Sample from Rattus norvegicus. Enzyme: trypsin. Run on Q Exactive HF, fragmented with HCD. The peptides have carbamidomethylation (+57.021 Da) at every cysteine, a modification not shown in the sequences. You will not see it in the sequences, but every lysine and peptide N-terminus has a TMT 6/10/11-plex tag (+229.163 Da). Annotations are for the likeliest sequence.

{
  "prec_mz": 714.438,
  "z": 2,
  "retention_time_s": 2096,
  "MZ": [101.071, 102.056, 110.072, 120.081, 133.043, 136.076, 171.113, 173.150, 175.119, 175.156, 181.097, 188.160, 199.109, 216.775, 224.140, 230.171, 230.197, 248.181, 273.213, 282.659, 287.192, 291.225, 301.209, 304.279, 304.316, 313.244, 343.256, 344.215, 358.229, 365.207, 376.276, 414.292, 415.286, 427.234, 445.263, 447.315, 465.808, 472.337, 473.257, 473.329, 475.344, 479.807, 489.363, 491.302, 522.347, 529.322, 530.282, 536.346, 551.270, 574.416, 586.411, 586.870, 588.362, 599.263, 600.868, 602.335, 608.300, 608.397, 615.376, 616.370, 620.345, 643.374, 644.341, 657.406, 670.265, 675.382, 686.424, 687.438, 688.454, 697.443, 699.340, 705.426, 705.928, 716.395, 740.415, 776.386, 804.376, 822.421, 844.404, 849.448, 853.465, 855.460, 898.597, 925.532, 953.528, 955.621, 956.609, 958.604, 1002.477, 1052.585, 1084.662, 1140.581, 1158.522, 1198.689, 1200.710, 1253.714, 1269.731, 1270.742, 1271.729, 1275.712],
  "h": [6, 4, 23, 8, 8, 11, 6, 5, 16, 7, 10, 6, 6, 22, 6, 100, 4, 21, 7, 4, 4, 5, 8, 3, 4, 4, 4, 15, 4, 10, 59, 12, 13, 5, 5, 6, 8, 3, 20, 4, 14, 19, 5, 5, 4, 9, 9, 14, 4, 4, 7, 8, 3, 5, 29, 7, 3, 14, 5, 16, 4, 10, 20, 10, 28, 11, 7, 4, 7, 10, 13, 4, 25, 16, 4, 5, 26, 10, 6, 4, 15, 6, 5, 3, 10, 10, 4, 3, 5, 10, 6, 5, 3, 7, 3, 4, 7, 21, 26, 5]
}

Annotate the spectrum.
376.276 = y1 +K, 475.344 = y2 +V, 574.416 = y3 +V, 688.454 = y4 +N, 898.597 = y6 +PL, 955.621 = y7 +G, 1084.662 = y8 +E, 344.215 = b1 +N, 473.257 = b2 +E, 530.282 = b3 +G, 740.415 = b5 +PL, 953.528 = b7 +NV, 1052.585 = b8 +V, 445.263 = a2, 925.532 = a7, 705.426 = precursor-H2O++, 705.928 = precursor-NH3++, 102.056 = immonium E, 230.171 = whole tag

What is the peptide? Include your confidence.
NEGPLNVVK - almost certain

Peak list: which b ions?
b1, b2, b3, b5, b7 and b8.

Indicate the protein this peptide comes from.
Transcriptional repressor GATA binding 1 (Trps1, A0ABK0M5P6), residues 1220 to 1228.